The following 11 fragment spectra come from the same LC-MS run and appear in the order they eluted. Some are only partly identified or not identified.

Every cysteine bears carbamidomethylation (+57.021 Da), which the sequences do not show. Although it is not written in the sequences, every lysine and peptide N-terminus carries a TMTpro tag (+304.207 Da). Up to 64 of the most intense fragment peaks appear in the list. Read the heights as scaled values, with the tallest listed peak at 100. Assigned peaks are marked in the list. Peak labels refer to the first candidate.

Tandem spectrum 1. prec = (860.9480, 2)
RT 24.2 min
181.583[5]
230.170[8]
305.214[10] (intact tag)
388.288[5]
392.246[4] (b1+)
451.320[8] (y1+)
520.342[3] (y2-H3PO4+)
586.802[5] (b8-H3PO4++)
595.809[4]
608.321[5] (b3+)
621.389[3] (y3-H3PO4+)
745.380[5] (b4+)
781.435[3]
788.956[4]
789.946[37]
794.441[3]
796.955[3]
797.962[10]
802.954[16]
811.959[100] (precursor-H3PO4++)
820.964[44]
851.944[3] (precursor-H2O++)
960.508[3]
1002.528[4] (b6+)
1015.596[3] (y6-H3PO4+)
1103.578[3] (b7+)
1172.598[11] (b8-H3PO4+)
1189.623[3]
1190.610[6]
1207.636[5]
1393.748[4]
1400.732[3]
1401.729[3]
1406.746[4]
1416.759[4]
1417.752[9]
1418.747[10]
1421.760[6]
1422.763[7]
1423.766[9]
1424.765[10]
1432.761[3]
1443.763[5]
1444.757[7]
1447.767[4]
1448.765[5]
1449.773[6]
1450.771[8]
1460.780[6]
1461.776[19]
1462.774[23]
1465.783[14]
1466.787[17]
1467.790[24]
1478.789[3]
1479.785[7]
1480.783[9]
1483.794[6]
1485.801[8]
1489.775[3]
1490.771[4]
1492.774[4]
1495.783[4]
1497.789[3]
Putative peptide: SSEHTRTS(+79.97)K [0.98]
Explained intensity: 29%

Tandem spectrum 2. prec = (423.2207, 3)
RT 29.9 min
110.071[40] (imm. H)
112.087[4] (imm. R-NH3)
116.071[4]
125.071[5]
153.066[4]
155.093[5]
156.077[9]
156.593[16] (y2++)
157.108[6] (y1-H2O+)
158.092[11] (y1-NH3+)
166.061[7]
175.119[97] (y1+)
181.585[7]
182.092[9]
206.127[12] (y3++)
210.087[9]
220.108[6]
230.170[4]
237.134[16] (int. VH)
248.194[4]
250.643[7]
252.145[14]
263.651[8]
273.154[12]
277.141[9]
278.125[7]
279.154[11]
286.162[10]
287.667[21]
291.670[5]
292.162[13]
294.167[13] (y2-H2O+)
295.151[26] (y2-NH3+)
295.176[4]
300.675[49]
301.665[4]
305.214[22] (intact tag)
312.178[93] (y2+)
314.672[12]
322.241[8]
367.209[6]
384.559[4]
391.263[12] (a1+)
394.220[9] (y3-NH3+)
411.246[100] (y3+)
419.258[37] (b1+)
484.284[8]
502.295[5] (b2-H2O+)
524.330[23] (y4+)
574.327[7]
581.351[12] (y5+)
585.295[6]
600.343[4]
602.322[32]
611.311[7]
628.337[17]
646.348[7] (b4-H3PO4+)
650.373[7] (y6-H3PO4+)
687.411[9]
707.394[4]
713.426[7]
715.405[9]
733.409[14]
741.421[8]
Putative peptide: NTS(+79.97)GLVHR [0.80] / NT(+79.97)SGLVHR [0.20]
The doubt is over which residue is modified.

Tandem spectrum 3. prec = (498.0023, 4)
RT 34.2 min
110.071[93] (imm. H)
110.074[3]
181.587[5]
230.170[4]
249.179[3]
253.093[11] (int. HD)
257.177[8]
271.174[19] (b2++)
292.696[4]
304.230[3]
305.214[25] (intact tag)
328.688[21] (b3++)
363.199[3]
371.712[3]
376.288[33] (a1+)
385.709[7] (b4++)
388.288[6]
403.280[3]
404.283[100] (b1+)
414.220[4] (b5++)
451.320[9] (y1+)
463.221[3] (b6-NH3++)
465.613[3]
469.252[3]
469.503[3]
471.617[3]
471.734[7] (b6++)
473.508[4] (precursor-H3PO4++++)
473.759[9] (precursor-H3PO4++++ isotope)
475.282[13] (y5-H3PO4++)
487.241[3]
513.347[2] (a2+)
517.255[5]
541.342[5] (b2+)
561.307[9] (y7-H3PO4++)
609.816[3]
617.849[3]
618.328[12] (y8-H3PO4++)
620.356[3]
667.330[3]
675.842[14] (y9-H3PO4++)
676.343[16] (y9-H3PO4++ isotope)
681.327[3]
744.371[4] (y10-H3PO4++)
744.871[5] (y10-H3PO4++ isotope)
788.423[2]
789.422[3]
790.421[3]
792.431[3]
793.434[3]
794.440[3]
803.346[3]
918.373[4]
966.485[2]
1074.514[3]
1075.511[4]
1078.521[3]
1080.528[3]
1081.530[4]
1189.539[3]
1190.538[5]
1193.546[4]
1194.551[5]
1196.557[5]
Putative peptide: VHDNGDCLS(+79.97)RK [0.99]
Explained intensity: 75%

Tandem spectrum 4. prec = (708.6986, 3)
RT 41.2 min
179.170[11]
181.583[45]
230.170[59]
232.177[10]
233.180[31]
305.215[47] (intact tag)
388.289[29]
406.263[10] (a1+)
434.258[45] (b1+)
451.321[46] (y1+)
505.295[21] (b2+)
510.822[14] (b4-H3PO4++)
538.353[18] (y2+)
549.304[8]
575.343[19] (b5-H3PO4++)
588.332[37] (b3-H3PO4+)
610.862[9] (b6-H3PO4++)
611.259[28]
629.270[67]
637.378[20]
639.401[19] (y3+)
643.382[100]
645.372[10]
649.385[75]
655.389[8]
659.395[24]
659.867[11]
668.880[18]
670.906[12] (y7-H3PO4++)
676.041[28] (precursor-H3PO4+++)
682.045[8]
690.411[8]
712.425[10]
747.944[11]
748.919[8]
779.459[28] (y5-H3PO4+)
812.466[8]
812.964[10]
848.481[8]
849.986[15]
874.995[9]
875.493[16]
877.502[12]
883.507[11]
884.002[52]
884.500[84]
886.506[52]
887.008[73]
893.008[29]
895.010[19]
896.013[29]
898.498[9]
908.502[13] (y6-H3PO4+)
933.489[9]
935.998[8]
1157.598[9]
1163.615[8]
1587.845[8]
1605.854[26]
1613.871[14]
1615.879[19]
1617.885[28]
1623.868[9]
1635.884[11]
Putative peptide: EAT(+79.97)KEAS(+79.97)TSK [0.98]
Explained intensity: 24%

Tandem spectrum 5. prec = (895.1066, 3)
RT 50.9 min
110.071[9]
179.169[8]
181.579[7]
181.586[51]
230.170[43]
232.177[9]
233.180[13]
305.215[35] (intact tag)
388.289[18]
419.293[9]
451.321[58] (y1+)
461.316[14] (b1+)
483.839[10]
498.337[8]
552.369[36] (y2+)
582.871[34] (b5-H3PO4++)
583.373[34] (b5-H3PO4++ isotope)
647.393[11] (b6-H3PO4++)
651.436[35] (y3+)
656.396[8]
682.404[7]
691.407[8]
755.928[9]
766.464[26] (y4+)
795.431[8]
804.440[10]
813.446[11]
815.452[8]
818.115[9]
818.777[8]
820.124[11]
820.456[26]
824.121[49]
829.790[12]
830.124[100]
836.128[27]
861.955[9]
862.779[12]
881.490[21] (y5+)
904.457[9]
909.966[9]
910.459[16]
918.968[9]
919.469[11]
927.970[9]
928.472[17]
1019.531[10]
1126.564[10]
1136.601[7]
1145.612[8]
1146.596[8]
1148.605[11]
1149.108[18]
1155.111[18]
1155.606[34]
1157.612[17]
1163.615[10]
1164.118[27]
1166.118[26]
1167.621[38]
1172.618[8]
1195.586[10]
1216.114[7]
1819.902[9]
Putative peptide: RKTST(+79.97)ES(+79.97)EDDDVTK [0.55] / RKTS(+79.97)TES(+79.97)EDDDVTK [0.30] / RKT(+79.97)STES(+79.97)EDDDVTK [0.15]
The doubt is over which residue is modified.

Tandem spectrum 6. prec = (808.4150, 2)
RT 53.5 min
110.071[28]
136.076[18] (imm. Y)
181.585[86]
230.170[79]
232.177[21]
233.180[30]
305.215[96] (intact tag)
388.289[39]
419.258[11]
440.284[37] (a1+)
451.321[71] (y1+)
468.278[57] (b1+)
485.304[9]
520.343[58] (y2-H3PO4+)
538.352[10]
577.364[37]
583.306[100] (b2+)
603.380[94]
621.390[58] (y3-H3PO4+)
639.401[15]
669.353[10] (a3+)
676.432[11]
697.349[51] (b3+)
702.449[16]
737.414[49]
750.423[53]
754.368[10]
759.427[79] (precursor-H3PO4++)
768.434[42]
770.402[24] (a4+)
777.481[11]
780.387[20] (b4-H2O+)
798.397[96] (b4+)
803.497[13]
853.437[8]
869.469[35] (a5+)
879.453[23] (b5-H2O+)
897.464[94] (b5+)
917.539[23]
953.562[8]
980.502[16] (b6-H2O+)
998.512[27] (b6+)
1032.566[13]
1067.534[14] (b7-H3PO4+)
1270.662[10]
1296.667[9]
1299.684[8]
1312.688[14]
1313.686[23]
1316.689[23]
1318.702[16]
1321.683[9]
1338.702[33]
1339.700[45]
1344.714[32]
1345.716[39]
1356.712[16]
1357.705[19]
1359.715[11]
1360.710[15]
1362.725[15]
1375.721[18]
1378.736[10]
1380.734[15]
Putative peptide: YDNTVTS(+79.97)K [0.98]
Explained intensity: 47%

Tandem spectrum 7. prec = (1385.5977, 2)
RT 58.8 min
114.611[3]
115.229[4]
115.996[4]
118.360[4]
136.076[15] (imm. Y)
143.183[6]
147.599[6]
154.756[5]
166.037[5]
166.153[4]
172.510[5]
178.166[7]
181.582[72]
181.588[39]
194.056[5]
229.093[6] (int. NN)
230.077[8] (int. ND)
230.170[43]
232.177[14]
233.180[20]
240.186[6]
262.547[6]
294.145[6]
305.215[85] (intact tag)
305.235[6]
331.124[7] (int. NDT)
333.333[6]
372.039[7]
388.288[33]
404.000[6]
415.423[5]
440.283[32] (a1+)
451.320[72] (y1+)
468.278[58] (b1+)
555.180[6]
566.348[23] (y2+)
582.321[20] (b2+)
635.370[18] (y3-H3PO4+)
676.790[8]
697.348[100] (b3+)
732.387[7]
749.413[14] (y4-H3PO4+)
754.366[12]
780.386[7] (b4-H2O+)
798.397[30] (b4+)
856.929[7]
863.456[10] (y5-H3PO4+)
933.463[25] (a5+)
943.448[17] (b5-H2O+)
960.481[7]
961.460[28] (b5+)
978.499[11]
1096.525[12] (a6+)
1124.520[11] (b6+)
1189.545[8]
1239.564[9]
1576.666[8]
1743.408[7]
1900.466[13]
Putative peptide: YNDTYYNNDNNNNNS(+79.97)DK [0.99]
Explained intensity: 58%

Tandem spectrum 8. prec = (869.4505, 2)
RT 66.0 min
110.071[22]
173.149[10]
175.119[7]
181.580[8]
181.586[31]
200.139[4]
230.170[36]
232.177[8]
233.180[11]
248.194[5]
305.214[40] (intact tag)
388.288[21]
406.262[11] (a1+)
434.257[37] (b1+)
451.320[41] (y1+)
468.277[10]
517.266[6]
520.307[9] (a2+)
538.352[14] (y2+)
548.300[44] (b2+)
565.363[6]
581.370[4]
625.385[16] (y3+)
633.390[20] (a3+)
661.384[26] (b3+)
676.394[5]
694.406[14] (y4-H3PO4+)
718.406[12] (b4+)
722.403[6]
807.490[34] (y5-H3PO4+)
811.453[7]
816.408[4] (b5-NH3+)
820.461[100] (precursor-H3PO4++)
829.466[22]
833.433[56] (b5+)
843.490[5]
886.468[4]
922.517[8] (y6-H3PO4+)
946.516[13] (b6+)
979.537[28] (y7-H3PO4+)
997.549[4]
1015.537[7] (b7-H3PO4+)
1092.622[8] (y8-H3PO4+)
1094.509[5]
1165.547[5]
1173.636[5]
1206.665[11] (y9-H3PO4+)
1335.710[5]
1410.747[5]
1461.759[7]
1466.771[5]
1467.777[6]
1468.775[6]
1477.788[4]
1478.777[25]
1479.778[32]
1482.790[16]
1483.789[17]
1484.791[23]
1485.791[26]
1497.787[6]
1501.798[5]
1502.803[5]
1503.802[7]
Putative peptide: ENIGDIS(+79.97)SSK [0.98]
Explained intensity: 55%

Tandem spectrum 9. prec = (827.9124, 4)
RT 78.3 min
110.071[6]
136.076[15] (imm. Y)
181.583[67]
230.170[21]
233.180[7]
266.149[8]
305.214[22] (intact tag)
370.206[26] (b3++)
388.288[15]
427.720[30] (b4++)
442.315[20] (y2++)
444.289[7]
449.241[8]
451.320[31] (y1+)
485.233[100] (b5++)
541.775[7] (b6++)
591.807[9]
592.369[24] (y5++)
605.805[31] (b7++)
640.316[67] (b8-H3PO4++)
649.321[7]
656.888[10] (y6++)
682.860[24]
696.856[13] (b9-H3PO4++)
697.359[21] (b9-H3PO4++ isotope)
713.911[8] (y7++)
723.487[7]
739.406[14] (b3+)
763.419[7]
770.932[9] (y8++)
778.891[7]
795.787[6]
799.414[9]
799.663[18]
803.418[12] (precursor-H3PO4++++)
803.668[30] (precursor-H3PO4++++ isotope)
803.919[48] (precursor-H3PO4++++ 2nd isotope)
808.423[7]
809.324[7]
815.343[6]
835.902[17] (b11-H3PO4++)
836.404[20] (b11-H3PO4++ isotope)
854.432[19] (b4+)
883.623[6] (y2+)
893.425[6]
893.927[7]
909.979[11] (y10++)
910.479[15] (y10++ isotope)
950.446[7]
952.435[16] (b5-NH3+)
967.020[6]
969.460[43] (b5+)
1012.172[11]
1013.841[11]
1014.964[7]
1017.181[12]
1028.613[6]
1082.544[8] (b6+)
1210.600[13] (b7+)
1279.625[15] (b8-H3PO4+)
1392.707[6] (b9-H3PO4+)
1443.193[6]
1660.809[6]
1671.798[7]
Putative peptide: RYDDDIQS(+79.97)IYDNNEGQDKK [0.99]
Explained intensity: 68%

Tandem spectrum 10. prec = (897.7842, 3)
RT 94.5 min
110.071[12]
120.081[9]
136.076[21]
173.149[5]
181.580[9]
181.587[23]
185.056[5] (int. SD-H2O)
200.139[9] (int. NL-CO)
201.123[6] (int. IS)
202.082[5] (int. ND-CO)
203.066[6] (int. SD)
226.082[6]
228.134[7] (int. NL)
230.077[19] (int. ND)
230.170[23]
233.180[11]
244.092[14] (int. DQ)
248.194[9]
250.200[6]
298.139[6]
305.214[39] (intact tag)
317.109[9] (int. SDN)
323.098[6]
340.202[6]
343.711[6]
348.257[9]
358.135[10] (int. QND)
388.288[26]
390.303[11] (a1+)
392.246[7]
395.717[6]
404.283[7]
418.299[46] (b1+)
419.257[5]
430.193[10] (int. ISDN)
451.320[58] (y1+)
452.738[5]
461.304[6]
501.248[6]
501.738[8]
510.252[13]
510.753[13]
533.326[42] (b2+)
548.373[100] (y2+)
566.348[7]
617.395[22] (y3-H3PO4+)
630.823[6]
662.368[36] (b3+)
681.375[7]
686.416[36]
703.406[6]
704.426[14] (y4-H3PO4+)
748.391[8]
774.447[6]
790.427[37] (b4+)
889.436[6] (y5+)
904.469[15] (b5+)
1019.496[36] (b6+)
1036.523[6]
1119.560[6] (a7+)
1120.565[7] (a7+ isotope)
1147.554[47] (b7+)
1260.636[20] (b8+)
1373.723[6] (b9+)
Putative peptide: IDEQNDQIISDNLSSS(+79.97)PK [0.90] / IDEQNDQIISDNLSS(+79.97)SPK [0.05]
The doubt is over which residue is modified.
Explained intensity: 65%

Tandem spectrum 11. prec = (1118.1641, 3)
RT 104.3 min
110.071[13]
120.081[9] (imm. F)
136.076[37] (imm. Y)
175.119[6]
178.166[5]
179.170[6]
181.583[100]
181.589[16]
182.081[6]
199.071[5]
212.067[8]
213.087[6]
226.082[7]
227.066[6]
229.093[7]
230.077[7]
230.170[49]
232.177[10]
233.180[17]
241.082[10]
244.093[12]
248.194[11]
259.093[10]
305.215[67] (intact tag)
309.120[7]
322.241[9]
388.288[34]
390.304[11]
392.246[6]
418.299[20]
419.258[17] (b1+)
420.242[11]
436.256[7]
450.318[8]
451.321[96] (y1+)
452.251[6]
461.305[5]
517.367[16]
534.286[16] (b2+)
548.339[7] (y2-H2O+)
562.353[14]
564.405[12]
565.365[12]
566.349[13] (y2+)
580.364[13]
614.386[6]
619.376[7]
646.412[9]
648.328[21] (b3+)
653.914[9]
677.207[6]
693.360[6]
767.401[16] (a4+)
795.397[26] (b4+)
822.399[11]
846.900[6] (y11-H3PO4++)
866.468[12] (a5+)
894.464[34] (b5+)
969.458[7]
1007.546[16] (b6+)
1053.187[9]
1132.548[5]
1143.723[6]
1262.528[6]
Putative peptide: NDNFVLPDNNDEVRS(+79.97)DYS(+79.97)IDDK [0.35] / NDNFVLPDNNDEVRSDY(+79.97)S(+79.97)IDDK [0.35] / NDNFVLPDNNDEVRS(+79.97)DY(+79.97)SIDDK [0.20]
The doubt is over which residue is modified.

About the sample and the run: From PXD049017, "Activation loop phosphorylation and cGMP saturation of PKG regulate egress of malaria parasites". The sample originates from Plasmodium falciparum 3D7. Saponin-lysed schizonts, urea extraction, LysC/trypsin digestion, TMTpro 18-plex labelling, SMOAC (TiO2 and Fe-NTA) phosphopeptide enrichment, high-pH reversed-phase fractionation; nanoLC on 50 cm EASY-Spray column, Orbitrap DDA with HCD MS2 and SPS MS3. The sample: strain: 3D7; material: schizonts; treatment: compound 2 for 2 h then washout for 15 min; extract: phosphopeptides (SMOAC TiO2 and Fe-NTA), high pH reversed-phase fraction; tmt mix: PKG-GFP control, pkg T695A and pkg T695E lines (rapamycin treated), 3 biological x 2 technical replicates; fraction: 4. The peptides result from digestion with trypsin. Recorded with HCD fragmentation (instrument: Orbitrap Eclipse).